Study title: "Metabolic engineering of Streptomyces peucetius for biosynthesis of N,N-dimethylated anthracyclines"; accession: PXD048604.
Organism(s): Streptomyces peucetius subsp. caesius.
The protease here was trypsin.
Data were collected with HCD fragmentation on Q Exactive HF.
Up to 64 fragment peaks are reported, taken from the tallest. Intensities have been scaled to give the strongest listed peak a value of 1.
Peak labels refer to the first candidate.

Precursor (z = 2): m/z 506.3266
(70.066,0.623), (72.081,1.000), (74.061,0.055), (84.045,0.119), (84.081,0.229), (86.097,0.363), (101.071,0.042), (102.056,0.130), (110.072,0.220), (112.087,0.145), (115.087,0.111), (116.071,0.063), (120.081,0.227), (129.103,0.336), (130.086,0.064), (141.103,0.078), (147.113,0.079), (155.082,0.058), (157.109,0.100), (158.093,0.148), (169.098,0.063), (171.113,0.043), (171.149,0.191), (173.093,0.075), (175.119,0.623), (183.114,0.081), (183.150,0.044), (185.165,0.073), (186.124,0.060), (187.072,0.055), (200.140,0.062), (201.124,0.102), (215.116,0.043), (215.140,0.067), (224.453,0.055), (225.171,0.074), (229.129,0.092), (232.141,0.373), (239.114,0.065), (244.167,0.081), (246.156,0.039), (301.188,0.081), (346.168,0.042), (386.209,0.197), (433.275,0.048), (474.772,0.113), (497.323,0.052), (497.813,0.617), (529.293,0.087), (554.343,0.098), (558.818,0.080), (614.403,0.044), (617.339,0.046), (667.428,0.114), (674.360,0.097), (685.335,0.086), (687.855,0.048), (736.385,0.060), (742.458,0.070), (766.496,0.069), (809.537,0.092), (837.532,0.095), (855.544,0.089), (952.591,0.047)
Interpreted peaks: [(175.119, "y1"), (246.156, "y2"), (614.403, "y6"), (742.458, "y7"), (855.544, "y8"), (554.343, "b5"), (667.428, "b6"), (766.496, "b7"), (837.532, "b8"), (157.109, "y1-H2O"), (158.093, "y1-NH3"), (229.129, "y2-NH3"), (809.537, "a8"), (497.323, "prec-H2O++"), (497.813, "prec-NH3++"), (72.081, "V immonium"), (84.045, "Q-NH3 immonium"), (86.097, "L/I immonium"), (101.071, "Q immonium"), (112.087, "R-NH3 immonium")]
Ranked matches:
1) RLQGVLVAR | 0.99
PTMs: none
Molecular formula: C44H82N16O11
Share of listed intensity explained: 45%
Bonds covered: 7 of 8
Protein match: ATP phosphoribosyltransferase (hisG, A0ABY6I4W2)
Position in protein: 200-208